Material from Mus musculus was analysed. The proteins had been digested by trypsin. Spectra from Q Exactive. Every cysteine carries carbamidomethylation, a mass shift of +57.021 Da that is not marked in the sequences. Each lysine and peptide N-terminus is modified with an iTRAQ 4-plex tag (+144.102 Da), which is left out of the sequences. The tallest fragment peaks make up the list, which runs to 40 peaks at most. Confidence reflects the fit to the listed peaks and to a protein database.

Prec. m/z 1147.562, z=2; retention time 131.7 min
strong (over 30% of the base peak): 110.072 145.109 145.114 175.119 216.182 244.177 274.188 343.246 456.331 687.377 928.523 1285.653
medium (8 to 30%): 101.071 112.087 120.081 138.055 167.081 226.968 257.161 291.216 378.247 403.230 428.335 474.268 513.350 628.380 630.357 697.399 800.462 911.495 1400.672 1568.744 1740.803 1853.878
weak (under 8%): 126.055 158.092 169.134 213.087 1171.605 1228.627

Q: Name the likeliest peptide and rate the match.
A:
* VVLGDS[+79.9663]VDGGGADQLGGVAEVR (99%)

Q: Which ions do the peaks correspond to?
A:
101.071,immonium Q
112.087,immonium R-NH3
145.109,intact tag
158.092,y(1)-NH3
175.119,y(1)
216.182,a(1)
244.177,b(1)
257.161,y(2)-NH3
274.188,y(2)
343.246,b(2)
403.230,y(3)
428.335,a(3)
456.331,b(3)
474.268,y(4)
513.350,b(4)
628.380,b(5)
630.357,y(6)
687.377,y(7)
697.399,b(6)-H3PO4
800.462,y(8)
911.495,b(8)-H3PO4
928.523,y(9)
1171.605,y(12)
1228.627,y(13)
1285.653,y(14)
1400.672,y(15)
1740.803,y(19)-H3PO4

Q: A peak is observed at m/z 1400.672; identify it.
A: At m/z 1400.672 the ion is y(15), which denotes the last 15 residues (DGGGADQLGGVAEVR), charge 1+.

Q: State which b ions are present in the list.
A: b1, b2, b3, b4 and b5.